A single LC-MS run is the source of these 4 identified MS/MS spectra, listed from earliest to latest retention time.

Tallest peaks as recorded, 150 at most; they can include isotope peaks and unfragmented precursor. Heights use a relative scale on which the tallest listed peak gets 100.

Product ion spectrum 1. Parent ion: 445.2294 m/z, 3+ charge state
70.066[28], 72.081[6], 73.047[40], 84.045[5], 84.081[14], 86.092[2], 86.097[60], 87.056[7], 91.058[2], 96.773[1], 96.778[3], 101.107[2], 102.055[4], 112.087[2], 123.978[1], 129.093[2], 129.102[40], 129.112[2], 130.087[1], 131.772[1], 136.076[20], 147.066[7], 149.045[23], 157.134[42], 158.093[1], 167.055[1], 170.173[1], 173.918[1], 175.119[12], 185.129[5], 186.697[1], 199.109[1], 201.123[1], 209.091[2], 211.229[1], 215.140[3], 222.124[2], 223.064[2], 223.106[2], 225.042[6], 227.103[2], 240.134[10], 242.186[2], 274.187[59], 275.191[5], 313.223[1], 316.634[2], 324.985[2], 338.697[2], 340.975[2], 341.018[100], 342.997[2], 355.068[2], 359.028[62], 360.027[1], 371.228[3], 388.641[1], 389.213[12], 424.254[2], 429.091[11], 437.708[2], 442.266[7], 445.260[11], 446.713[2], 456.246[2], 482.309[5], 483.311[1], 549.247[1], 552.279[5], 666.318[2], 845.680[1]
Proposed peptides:
- ALKEPENYDVR	0.99
Assigned peaks: 70.07 P immonium, 72.08 V immonium, 84.05 E-18 immonium, 84.08 K-17 immonium, 86.10 L/I immonium, 87.06 N immonium, 101.11 K immonium, 102.06 E immonium, 112.09 R-17 immonium, 129.11 R immonium, 136.08 Y immonium, 157.13 a2, 158.09 y1-17, 175.12 y1, 185.13 b2, 199.11 int. EP-28, 209.09 int. EP-18, 227.10 int. EP, 242.19 int. LK, 274.19 y2, 275.19 y2 isotope, 313.22 b3, 371.23 int. LKE, 389.21 y3, 424.25 b4-18, 437.71 y7-18^2+, 442.27 b4, 552.28 y4, 666.32 y5

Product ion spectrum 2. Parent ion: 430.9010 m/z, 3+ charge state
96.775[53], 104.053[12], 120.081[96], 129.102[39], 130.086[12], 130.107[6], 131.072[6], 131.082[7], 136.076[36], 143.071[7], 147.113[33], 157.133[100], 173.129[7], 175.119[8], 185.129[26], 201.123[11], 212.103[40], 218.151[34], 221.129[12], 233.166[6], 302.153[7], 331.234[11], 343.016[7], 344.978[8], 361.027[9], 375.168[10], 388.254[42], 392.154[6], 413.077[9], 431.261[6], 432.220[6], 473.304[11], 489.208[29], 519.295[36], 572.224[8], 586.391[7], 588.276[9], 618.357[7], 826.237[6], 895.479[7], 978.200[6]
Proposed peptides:
- AIPNYNVMGLAK	0.99
Assigned peaks: 104.05 M immonium, 129.10 y1-18, 130.09 y1-17, 130.11 y1-18 isotope, 136.08 Y immonium, 147.11 y1, 157.13 a2, 185.13 b2, 201.12 y2-17, 212.10 int. PN, 218.15 y2, 302.15 int. MGL, 331.23 y3, 375.17 int. PNY, 388.25 y4, 392.15 int. NYN, 489.21 int. PNYN, 519.30 y5, 588.28 int. PNYNV, 618.36 y6, 895.48 y8

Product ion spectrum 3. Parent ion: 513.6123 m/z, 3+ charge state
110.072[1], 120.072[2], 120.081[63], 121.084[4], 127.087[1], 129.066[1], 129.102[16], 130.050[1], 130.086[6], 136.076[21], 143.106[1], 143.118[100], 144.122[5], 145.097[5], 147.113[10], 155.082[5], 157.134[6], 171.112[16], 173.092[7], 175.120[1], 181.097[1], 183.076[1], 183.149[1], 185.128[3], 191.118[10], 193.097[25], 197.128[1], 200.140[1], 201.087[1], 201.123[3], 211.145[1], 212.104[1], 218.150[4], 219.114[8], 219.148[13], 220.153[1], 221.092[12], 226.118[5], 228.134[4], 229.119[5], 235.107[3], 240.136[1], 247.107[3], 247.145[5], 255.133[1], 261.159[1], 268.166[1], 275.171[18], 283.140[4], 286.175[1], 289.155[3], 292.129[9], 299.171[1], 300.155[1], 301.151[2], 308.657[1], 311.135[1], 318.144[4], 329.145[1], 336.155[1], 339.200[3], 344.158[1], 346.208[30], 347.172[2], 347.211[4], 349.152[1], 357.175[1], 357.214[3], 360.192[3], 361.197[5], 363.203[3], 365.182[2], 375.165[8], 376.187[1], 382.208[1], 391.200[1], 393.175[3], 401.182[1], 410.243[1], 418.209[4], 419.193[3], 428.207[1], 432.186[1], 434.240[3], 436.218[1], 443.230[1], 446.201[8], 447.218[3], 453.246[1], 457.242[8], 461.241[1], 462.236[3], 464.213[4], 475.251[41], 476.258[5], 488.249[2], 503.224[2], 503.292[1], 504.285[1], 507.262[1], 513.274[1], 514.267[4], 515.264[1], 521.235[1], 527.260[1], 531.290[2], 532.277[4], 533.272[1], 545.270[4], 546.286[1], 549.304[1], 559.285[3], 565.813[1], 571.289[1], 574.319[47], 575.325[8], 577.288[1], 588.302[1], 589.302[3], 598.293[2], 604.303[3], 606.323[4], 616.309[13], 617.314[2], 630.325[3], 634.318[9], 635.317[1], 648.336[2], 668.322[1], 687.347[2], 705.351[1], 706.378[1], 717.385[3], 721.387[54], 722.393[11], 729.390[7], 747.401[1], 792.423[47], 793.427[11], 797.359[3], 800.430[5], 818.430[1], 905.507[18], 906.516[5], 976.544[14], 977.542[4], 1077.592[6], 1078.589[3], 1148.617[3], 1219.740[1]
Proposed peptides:
- GIGYATALAFVEAGAK	0.99
Assigned peaks: 120.08 F immonium, 121.08 F immonium isotope, 129.07 int. AG, 129.10 y1-18, 130.09 y1-17, 136.08 Y immonium, 143.12 a2, 144.12 a2 isotope, 145.10 int. AT-28, 147.11 y1, 155.08 int. AT-18, 157.13 int. AL-28, 171.11 b2, 173.09 int. AT, 183.08 int. EA-18, 185.13 int. AL, 191.12 int. AF-28, 193.10 int. GY-28, 200.14 a3, 201.09 int. EA, 201.12 y2-17, 218.15 y2, 219.11 int. AF, 219.15 int. FV-28, 220.15 int. FV-28 isotope, 221.09 int. GY, 228.13 b3, 229.12 int. VE, 235.11 int. YA, 247.15 int. FV, 268.17 int. TAL-18, 275.17 y3, 286.18 int. TAL, 292.13 int. GYA, 300.16 int. VEA, 318.14 int. YAT-18, 329.15 int. EAGA, 336.16 int. YAT, 346.21 y4, 347.21 y4 isotope, 357.18 int. VEAG, 357.21 int. ATAL, 361.20 y7^2+, 363.20 a4, 376.19 int. FVE, 391.20 b4, 393.18 int. GYAT, 434.24 a5, 457.24 y5-18, 462.24 b5, 475.25 y5, 476.26 y5 isotope, 545.27 b6-18, 565.81 y12-18^2+, 574.32 y6, 575.33 y6 isotope, 606.32 a7, 616.31 b7-18, 617.31 b7-18 isotope, 634.32 b7, 635.32 b7 isotope, 721.39 y7, 722.39 y7 isotope, 729.39 b8-18, 747.40 b8, 792.42 y8, 793.43 y8 isotope, 800.43 b9-18, 905.51 y9, 906.52 y9 isotope, 976.54 y10, 977.54 y10 isotope, 1077.59 y11, 1078.59 y11 isotope

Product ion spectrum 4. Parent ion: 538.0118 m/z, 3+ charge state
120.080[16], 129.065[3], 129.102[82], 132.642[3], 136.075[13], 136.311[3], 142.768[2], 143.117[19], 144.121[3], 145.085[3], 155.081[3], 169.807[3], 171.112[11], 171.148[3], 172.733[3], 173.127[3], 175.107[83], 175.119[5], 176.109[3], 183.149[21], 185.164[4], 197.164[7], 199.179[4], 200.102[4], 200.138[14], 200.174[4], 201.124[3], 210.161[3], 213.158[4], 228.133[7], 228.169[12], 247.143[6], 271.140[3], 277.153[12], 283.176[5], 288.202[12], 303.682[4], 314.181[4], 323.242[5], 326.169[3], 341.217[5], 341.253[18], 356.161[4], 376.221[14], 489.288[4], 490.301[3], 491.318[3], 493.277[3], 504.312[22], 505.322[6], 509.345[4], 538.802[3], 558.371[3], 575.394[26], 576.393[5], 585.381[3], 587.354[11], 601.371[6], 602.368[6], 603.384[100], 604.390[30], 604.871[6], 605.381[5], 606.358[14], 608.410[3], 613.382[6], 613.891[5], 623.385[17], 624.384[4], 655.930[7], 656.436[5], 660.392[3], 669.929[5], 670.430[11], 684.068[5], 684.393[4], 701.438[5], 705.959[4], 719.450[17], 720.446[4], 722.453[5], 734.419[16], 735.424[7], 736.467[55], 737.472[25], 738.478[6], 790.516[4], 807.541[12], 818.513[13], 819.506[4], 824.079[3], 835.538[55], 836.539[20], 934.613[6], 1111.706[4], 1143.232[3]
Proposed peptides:
- KVIYVPGKLLNLVVG	0.99
Assigned peaks: 136.08 Y immonium, 175.11 y2, 176.11 y2 isotope, 200.17 a2, 210.16 b2-18, 228.17 b2, 283.18 int. PGK, 323.24 b3-18, 341.22 int. LLN, 341.25 b3, 376.22 int. VIY, 504.31 b4, 505.32 y10^2+, 509.35 int. PGKLL, 585.38 b5-18, 603.38 b5, 604.39 b5 isotope, 604.87 b11-17^2+, 613.38 b11^2+, 623.39 int. PGKLLN, 624.38 int. PGKLLN isotope, 669.93 b12^2+, 719.45 b13^2+, 1111.71 b10

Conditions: The study's record names Escherichia coli and Bacillus subtilis subsp. subtilis 6051-HGW. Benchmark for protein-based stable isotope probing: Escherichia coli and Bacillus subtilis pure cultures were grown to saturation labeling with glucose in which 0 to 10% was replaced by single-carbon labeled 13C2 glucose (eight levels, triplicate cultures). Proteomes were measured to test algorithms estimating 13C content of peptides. Experimental condition: strain: K12; material: cells; medium: M9 minimal medium with glucose; treatment: glucose-2-13C labeling; dose: 0% 13C2 glucose (natural abundance). The protease here was trypsin. Instrument = Q Exactive Plus; fragmentation = HCD.